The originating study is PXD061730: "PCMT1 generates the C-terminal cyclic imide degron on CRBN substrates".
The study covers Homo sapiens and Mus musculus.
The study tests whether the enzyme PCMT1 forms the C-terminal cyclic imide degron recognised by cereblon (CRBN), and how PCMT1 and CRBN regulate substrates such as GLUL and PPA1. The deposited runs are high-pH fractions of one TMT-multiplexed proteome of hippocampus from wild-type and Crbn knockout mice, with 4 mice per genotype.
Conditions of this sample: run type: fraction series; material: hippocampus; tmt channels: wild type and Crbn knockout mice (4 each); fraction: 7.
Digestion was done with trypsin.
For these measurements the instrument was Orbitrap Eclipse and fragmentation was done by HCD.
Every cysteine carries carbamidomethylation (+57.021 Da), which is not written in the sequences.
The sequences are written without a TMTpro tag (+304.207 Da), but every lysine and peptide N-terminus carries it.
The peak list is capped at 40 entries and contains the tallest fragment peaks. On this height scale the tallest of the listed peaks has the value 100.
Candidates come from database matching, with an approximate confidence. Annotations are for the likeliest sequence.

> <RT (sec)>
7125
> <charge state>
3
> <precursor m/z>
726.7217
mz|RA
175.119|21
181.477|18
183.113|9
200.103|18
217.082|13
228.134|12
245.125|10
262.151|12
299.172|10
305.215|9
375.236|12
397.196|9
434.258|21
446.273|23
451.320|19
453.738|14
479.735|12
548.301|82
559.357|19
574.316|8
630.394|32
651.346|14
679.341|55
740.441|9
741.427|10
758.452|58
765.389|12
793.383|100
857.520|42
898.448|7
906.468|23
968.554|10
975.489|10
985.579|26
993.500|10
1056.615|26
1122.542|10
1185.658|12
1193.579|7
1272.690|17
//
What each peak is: 175.12 [y1 +R]; 262.15 [y2 +S]; 375.24 [y3 +L]; 446.27 [y4 +A]; 559.36 [y5 +L]; 630.39 [y6 +A]; 758.45 [y7 +Q]; 857.52 [y8 +V]; 985.58 [y9 +Q]; 1056.62 [y10 +A]; 1185.66 [y11 +E]; 1272.69 [y12 +S]; 434.26 [b1 +E]; 548.30 [b2 +N]; 679.34 [b3 +M]; 793.38 [b4 +N]; 906.47 [b5 +L]; 993.50 [b6 +S]; 1122.54 [b7 +E]; 1193.58 [b8 +A]; 245.13 [y2-NH3]; 740.44 [y7-H2O]; 741.43 [y7-NH3]; 968.55 [y9-NH3]; 975.49 [b6-H2O]; 651.35 [a3]; 765.39 [a4]; 200.10 [internal AQ]; 217.08 [internal SE]; 228.13 [internal NL]; 299.17 [internal AQV]; 305.22 [whole tag]
Proposed peptide: ENMNLSEAQVQALALSR [very high, 99%]
Elemental formula: C85[13C]7H157N25[15N]2O31S | Theoretical neutral mass: 2177.1435 Da | Share of listed intensity explained: 89% | Measured neutral mass: 2177.143 Da | Residues whose order the peaks leave open: none